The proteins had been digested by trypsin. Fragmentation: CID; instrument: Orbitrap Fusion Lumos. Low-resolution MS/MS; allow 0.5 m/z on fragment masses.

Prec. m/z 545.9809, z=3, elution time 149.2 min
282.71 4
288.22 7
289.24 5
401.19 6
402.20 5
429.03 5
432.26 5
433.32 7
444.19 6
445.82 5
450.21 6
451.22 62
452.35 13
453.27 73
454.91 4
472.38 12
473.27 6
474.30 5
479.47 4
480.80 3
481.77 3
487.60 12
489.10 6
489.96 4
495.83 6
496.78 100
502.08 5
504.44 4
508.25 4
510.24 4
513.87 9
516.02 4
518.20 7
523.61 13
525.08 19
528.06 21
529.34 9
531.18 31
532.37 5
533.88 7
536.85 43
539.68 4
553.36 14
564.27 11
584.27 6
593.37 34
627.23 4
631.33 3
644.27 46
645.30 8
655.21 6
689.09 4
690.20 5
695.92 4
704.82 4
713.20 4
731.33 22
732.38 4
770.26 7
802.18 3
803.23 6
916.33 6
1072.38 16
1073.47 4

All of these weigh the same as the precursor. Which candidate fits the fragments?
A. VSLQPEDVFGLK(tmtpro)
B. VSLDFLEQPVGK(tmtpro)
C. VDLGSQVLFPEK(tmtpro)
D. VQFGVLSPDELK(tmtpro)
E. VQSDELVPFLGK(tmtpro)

VQFGVLSPDELK(tmtpro), option D. Matched b and y ions per candidate: 5 for A, 4 for B, 3 for C, 13 for D and 5 for E.

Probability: 99%
Annotated peaks:
432.26 → b4
451.22 → y1
452.35 → y1 isotope
453.27 → y5^2+
472.38 → b9^2+
487.60 → y6-18^2+
496.78 → y6^2+
531.18 → b5
532.37 → b5 isotope
536.85 → b10^2+
553.36 → y7^2+
564.27 → y2
593.37 → b11^2+
631.33 → y9^2+
644.27 → b6
645.30 → b6 isotope
704.82 → y10^2+
731.33 → b7
732.38 → b7 isotope
1072.38 → b10
1073.47 → b10 isotope